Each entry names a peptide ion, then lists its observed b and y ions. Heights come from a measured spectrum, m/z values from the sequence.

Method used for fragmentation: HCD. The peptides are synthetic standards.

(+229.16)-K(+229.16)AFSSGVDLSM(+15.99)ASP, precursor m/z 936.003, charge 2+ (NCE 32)
<peaks>
116.071 / 8 y1
203.103 / 10 y2
274.140 / 1 y3
421.175 / 1 y4
568.347 / 10 b7(2+)
587.428 / 8 b1
625.861 / 100 b8(2+)
658.465 / 4 b2
682.403 / 48 b9(2+)
725.919 / 75 b10(2+)
799.437 / 49 b11(2+)
805.534 / 5 b3
834.955 / 45 b12(2+)
878.471 / 38 b13(2+)
892.566 / 3 b4
979.598 / 3 b5
1036.619 / 4 b6
1135.688 / 8 b7
1250.714 / 18 b8
1363.799 / 8 b9
1450.831 / 5 b10
</peaks>

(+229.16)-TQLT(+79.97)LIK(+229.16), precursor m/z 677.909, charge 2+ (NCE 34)
<peaks>
331.218 / 29 b1
376.276 / 100 y1
459.276 / 35 b2
489.360 / 37 y2
572.361 / 28 b3
602.444 / 53 y3
979.543 / 5 b6
</peaks>

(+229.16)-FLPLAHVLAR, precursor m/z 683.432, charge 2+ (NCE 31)
<peaks>
175.119 / 33 y1
246.156 / 3 y2
359.240 / 4 y3
377.239 / 72 b1
438.774 / 3 y8(2+)
454.781 / 42 b6(2+)
458.309 / 3 y4
490.323 / 94 b2
495.316 / 5 y9(2+)
504.316 / 40 b7(2+)
560.858 / 23 b8(2+)
595.367 / 7 y5
596.376 / 16 b9(2+)
666.405 / 9 y6
700.460 / 8 b4
771.497 / 20 b5
779.489 / 4 y7
876.541 / 100 y8
908.556 / 7 b6
989.625 / 31 y9
1007.624 / 6 b7
1120.708 / 3 b8
1191.745 / 7 b9
</peaks>

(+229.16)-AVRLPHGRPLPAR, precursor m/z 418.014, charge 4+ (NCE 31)
<peaks>
172.108 / 9 y3(2+)
175.119 / 97 y1
246.156 / 7 y2
277.176 / 8 y5(2+)
278.692 / 55 b3(2+)
301.207 / 24 b1
301.862 / 5 b6(3+)
334.198 / 13 y9(3+)
335.234 / 6 b4(2+)
343.209 / 76 y3
355.227 / 5 y6(2+)
372.903 / 78 b8(3+)
383.738 / 15 y7(2+)
442.949 / 19 b10(3+)
452.267 / 44 y8(2+)
456.293 / 4 y4
456.949 / 4 y12(3+)
475.300 / 5 b11(3+)
480.801 / 15 b7(2+)
498.979 / 34 b12(3+)
500.794 / 100 y9(2+)
553.346 / 88 y5
557.336 / 33 y10(2+)
558.851 / 7 b8(2+)
</peaks>

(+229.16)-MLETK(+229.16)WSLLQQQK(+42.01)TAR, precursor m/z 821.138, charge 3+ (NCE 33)
<peaks>
175.119 / 48 y1
246.156 / 14 y2
347.204 / 17 y3
361.211 / 58 b1
474.295 / 30 b2
507.788 / 3 y8(2+)
531.325 / 78 b5(2+)
603.337 / 43 b3
624.365 / 56 b6(2+)
645.368 / 26 y5
667.881 / 98 b7(2+)
704.385 / 13 b4
724.423 / 100 b8(2+)
773.426 / 45 y6
780.965 / 94 b9(2+)
844.994 / 71 b10(2+)
879.515 / 16 y12(2+)
901.485 / 60 y7
909.023 / 33 b11(2+)
930.039 / 45 y13(2+)
973.053 / 27 b12(2+)
994.560 / 27 y14(2+)
1014.569 / 38 y8
1051.102 / 42 y15(2+)
1058.105 / 11 b13(2+)
1061.643 / 4 b5
1108.629 / 8 b14(2+)
1127.653 / 28 y9
1144.148 / 29 b15(2+)
1214.685 / 30 y10
1400.765 / 16 y11
</peaks>

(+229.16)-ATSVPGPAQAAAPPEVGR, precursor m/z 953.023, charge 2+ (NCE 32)
<peaks>
175.119 / 3 y1
232.140 / 3 y2
301.207 / 10 b1
331.209 / 8 y3
402.255 / 10 b2
489.287 / 44 b3
557.304 / 3 y5
588.355 / 87 b4
654.357 / 33 y6
659.349 / 18 y14(2+)
725.394 / 8 y7
742.430 / 5 b6
796.431 / 5 y8
867.468 / 5 y9
995.527 / 3 y10
1038.578 / 3 b9
1109.615 / 3 b10
1163.617 / 5 y12
1180.652 / 5 b11
1220.638 / 5 y13
1251.689 / 15 b12
1317.691 / 100 y14
1416.759 / 5 y15
1503.791 / 5 y16
1604.839 / 5 y17
</peaks>

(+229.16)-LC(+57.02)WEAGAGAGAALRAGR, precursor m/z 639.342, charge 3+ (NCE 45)
<peaks>
175.119 / 100 y1
232.140 / 11 y2
303.178 / 24 y3
322.204 / 2 y6(2+)
343.254 / 60 b1
421.751 / 4 y9(2+)
450.262 / 9 y10(2+)
485.781 / 5 y11(2+)
503.285 / 96 b2
514.291 / 7 y12(2+)
549.810 / 13 y13(2+)
572.363 / 5 y5
614.331 / 6 y14(2+)
643.400 / 5 y6
689.364 / 50 b3
707.371 / 7 y15(2+)
771.458 / 8 y8
787.386 / 8 y16(2+)
818.407 / 49 b4
842.495 / 5 y9
871.454 / 22 b16(2+)
889.444 / 17 b5
899.517 / 7 y10
946.465 / 30 b6
1017.503 / 5 b7
1027.576 / 7 y12
1074.524 / 9 b8
1098.613 / 8 y13
1202.583 / 4 b10
1227.655 / 5 y14
</peaks>

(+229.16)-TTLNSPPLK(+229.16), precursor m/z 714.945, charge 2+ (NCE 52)
<peaks>
331.218 / 100 b1
342.236 / 2 y4(2+)
376.276 / 81 y1
432.266 / 97 b2
489.360 / 17 y2
545.350 / 40 b3
586.413 / 49 y3
659.393 / 39 b4
683.465 / 23 y4
746.425 / 8 b5
770.497 / 2 y5
</peaks>

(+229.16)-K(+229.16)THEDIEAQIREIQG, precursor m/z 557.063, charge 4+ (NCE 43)
<peaks>
204.098 / 4 y2
275.850 / 3 b3(3+)
294.218 / 6 b1(2+)
318.864 / 5 b4(3+)
344.742 / 9 b2(2+)
357.206 / 39 b5(3+)
394.901 / 1 b6(3+)
413.271 / 26 b3(2+)
437.915 / 2 b7(3+)
477.792 / 14 b4(2+)
535.306 / 100 b5(2+)
587.428 / 4 b1
591.848 / 8 b6(2+)
594.009 / 9 b11(3+)
602.326 / 3 y5
637.023 / 4 b12(3+)
656.369 / 12 b7(2+)
691.888 / 6 b8(2+)
715.410 / 3 y6
755.917 / 5 b9(2+)
812.459 / 4 b10(2+)
843.468 / 2 y7
914.505 / 5 y8
</peaks>

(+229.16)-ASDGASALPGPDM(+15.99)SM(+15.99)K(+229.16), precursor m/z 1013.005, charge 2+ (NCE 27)
<peaks>
301.207 / 5 b1
376.276 / 5 y1
503.266 / 53 b3
562.270 / 5 y8(2+)
631.325 / 11 b5
718.357 / 11 b6
757.379 / 11 y4
789.394 / 26 b7
902.478 / 100 b8
1123.532 / 42 y8
1268.632 / 5 b12
</peaks>

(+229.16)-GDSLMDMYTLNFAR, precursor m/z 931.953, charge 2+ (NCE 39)
<peaks>
175.119 / 55 y1
246.156 / 9 y2
287.192 / 13 b1
393.224 / 12 y3
402.219 / 74 b2
489.251 / 35 b3
507.267 / 9 y4
602.335 / 36 b4
620.352 / 9 y5
721.399 / 9 y6
733.375 / 18 b5
848.402 / 100 b6
884.462 / 10 y7
979.443 / 34 b7
1015.503 / 63 y8
1130.530 / 10 y9
1142.506 / 13 b8
1243.554 / 7 b9
1261.570 / 9 y10
1356.638 / 3 b10
1374.654 / 4 y11
1461.687 / 15 y12
1470.681 / 4 b11
1576.713 / 2 y13
</peaks>